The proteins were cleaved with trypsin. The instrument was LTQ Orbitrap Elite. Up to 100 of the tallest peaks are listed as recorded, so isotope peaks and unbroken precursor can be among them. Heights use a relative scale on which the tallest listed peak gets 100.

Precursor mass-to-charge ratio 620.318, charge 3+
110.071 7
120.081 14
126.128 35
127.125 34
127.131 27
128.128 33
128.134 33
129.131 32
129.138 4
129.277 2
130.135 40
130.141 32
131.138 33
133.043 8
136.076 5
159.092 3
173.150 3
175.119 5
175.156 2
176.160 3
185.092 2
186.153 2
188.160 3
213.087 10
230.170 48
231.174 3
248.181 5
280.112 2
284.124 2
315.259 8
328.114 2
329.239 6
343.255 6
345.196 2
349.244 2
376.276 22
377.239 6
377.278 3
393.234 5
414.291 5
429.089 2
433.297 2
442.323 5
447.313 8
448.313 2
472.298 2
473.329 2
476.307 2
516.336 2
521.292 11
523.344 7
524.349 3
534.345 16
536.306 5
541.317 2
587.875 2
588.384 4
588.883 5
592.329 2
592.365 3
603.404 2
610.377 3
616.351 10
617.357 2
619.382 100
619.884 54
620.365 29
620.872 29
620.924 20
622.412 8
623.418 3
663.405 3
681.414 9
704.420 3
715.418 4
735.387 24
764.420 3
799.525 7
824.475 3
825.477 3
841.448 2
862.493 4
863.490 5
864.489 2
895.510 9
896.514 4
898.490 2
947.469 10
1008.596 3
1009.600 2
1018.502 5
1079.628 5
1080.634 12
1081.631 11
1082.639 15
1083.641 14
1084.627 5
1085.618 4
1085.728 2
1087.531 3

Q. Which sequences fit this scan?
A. [+229.1629]-YQVDPDAC[+57.0215]FSAK[+229.1629]
Conf.: secure

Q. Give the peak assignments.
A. F immonium 120.081, reporter 126.128, reporter 127.125, reporter 127.131, reporter 128.128, reporter 128.134, reporter 129.131, reporter 129.138, reporter 130.135, reporter 130.141, reporter 131.138, C(cam) immonium 133.043, Y immonium 136.076, cleaved tag 230.170, cleaved tag isotope 231.174, int PDA 284.124, int DPD 328.114, y(1) 376.276, y(1) isotope 377.278, b(1) 393.234, y(2) 447.313, y(2) isotope 448.313, y(3)-H2O 516.336, b(2) 521.292, y(3) 534.345, a(3) 592.365, y(4)-H2O 663.405, y(4) 681.414, b(4) 735.387, y(5) 841.448, b(6) 947.469, b(7) 1018.502

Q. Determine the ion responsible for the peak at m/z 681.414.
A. Peak at m/z 681.414, assigned y(4): the last 4 residues (FSAK), charge 1+.

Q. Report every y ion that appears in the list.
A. y1, y2, y3, y4 and y5.

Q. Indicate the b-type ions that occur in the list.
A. b1, b2, b4, b6 and b7.